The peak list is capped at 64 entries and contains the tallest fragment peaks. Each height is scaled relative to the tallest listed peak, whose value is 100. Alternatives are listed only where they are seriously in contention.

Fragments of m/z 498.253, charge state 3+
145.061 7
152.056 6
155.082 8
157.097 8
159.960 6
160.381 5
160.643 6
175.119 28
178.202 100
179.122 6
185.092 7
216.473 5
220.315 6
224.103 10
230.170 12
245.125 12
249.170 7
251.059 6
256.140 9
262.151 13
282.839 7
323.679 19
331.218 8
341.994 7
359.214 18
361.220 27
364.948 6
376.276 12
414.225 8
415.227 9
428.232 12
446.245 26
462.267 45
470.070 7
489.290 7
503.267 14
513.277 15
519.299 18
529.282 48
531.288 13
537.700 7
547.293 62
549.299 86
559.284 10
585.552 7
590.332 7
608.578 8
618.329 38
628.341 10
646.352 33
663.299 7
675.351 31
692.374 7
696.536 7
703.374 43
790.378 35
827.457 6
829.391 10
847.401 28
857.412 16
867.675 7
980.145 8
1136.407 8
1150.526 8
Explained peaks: 155.082 [GP internal], 157.097 [PS-CO internal], 175.119 [y1], 185.092 [PS internal], 230.170 [tag ion], 245.125 [y2-NH3], 262.151 [y2], 323.679 [y6^2+], 331.218 [a1], 359.214 [b1], 361.220 [y3], 428.232 [b2-H2O], 446.245 [b2], 462.267 [y4], 519.299 [a3], 529.282 [b3-H2O], 531.288 [y5-H2O], 547.293 [b3], 549.299 [y5], 590.332 [a4], 618.329 [b4], 628.341 [y6-H2O], 646.352 [y6], 675.351 [b5], 703.374 [y7], 790.378 [b6], 829.391 [b7-H2O], 847.401 [b7], 857.412 [y9-H2O]
First choice: [TMT6plex]-ESTAGDGPSTVSR
How sure: high
Other candidates: -
Calculated mass: 1491.7368 Da
Intensity explained: 67%
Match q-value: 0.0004
Protein match: Ubiquitin-associated protein 2 (Ubap2, Q91VX2)
Residues: 468-480
Protein's organism: Mus musculus
Observed mass: 1491.737 Da
Order not shown by the fragments: none

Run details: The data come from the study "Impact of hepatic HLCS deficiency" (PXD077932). Taxon: Mus musculus. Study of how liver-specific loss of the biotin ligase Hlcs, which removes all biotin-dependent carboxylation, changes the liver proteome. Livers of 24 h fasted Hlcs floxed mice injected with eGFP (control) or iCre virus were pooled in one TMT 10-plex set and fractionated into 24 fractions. Protein cleavage by trypsin. Instrument: Orbitrap Fusion Lumos; fragmentation: HCD.